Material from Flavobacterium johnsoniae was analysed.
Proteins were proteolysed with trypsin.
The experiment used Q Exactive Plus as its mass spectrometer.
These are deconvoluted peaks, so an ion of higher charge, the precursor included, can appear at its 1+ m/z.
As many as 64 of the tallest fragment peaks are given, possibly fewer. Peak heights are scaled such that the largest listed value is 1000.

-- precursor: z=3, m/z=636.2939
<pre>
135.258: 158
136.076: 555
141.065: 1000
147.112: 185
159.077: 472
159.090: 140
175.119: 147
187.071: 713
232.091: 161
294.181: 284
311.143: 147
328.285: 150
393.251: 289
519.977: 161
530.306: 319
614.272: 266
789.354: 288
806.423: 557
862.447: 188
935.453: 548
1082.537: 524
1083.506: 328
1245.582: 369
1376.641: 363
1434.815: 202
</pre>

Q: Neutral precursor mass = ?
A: 1905.860 Da, i.e. (m/z − 1.00728) × 3.

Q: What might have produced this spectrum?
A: ADSGSIMYFEFEHVFK
Estimated confidence: confident
Could also be: nothing close

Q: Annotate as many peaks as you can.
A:
136.076,immonium Y
147.112,y1+
159.077,a2+
187.071,b2+
232.091,int(SGS)
294.181,y2+
393.251,y3+
530.306,y4+
806.423,y6+
935.453,y7+
1082.537,y8+
1245.582,y9+
1376.641,y10+

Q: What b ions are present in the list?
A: b2.